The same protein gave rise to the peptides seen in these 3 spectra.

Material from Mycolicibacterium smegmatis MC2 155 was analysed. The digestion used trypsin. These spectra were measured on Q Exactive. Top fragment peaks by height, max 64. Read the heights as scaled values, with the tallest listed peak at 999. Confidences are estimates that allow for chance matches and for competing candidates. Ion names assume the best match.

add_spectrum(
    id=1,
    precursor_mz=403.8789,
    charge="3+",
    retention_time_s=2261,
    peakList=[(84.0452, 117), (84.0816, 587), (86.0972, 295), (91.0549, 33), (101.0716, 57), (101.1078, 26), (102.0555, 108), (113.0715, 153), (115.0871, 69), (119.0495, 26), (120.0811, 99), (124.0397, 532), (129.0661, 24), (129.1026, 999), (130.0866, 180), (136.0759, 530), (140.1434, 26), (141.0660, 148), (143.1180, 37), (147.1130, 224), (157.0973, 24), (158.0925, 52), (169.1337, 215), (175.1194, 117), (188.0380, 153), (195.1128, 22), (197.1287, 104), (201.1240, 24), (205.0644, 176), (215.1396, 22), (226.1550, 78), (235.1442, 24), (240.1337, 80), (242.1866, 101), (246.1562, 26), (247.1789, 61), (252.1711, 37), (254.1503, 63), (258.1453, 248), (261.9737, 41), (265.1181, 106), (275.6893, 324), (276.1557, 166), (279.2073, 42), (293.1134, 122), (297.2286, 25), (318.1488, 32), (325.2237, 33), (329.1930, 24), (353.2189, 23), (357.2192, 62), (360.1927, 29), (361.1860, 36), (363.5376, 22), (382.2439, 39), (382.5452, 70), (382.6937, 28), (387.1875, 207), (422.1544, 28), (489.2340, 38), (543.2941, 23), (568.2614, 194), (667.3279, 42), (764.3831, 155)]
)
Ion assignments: [(147.11, "y1 +K"), (276.16, "y2 +E"), (568.26, "y4 +YE"), (667.33, "y5 +V"), (764.38, "y6 +P"), (382.69, "y6++"), (205.06, "b2 +GM(ox)"), (318.15, "b3 +L"), (543.29, "b5 +KP"), (129.10, "y1-H2O"), (130.09, "y1-NH3"), (258.15, "y2-H2O"), (387.19, "y3-H2O"), (141.07, "b2-CH4SO"), (254.15, "b3-CH4SO"), (382.24, "b4-CH4SO"), (382.55, "precursor-CH4SO+++"), (325.22, "KPV internal"), (360.19, "PVY internal"), (422.15, "YEE internal"), (489.23, "PVYE internal"), (84.05, "E-H2O immonium"), (84.08, "K-NH3 immonium"), (86.10, "L/I immonium"), (101.11, "K immonium"), (102.06, "E immonium"), (136.08, "Y immonium")]
Match: GM(ox)LKPVYEEK
Confidence in the match: 99%

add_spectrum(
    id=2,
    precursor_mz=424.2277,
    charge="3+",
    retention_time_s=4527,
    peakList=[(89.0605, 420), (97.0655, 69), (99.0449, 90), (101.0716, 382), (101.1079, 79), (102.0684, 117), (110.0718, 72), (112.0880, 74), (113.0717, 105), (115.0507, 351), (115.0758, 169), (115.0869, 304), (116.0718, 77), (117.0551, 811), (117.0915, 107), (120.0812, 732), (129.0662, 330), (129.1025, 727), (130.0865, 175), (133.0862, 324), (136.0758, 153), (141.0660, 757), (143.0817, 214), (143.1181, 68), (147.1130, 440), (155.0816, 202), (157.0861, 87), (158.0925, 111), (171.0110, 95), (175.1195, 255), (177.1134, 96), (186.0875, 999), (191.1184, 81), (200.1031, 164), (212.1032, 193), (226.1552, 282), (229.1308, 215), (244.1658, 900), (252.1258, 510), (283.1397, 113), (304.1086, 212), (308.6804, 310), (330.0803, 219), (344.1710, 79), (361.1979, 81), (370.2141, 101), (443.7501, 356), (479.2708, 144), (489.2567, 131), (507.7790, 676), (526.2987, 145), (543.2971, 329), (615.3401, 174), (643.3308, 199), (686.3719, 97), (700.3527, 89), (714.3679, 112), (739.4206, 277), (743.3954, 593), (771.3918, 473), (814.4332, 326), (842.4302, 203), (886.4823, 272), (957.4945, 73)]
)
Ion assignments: [(147.11, "y1 +K"), (244.17, "y2 +P"), (526.30, "y6"), (739.42, "y8 +GR"), (370.21, "y8++"), (886.48, "y9 +F"), (443.75, "y9++"), (479.27, "y10++ +A"), (507.78, "y11++ +G"), (543.30, "y12++ +A"), (115.05, "b2 +GG"), (186.09, "b3 +A"), (842.43, "b10"), (129.10, "y1-H2O"), (130.09, "y1-NH3"), (226.16, "y2-H2O"), (158.09, "a3"), (814.43, "a10"), (200.10, "GAA internal"), (212.10, "PGG internal"), (283.14, "PGGA internal"), (361.20, "FGR internal"), (101.11, "K immonium"), (112.09, "R-NH3 immonium"), (120.08, "F immonium")]
Match: GGAAGAFGRPGGAPK
Confidence in the match: 99%

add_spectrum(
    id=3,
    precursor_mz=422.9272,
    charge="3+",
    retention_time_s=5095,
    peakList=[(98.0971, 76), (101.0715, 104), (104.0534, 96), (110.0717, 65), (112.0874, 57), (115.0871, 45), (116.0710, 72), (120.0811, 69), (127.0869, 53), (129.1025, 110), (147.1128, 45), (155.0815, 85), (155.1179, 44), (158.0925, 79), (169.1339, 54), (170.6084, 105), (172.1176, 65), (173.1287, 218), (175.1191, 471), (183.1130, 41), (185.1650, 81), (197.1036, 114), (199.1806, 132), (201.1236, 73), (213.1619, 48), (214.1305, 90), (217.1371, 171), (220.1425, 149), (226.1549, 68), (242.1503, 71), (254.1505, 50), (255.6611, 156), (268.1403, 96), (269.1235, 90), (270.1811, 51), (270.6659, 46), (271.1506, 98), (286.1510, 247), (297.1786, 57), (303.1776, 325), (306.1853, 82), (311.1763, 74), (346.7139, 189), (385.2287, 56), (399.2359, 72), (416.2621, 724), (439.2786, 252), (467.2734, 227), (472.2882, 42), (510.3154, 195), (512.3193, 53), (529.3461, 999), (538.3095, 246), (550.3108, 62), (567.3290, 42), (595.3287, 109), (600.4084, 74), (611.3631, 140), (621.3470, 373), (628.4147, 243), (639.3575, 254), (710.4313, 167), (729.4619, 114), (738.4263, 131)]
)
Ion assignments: [(175.12, "y1 +R"), (303.18, "y2 +Q"), (416.26, "y3 +I"), (529.35, "y4 +L"), (628.41, "y5 +V"), (729.46, "y6 +T"), (214.13, "b2 +GR"), (271.15, "b3 +G"), (467.27, "b5 +PV"), (538.31, "b6 +A"), (639.36, "b7 +T"), (738.43, "b8 +V"), (158.09, "y1-NH3"), (286.15, "y2-NH3"), (399.24, "y3-NH3"), (512.32, "y4-NH3"), (197.10, "b2-NH3"), (621.35, "b7-H2O"), (311.18, "b7-H2O++"), (439.28, "a5"), (510.32, "a6"), (611.36, "a7"), (710.43, "a8"), (127.09, "GP-CO internal"), (155.08, "GP internal"), (173.13, "TV-CO internal"), (183.11, "TV-H2O internal"), (185.17, "VL-CO internal"), (201.12, "TV internal"), (213.16, "VL internal"), (242.15, "IQ internal"), (254.15, "GPV internal"), (101.07, "Q immonium"), (112.09, "R-NH3 immonium")]
Match: GRGPVATVLIQR
Confidence in the match: 99%

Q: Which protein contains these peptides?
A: Translation initiation factor IF-2 (infB, I7FJV9).

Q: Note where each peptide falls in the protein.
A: GGAAGAFGRPGGAPK (295-309), GRGPVATVLIQR (623-634), GMLKPVYEEK (830-839).

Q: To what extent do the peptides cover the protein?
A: They account for 37 of the protein's 934 residues (4%).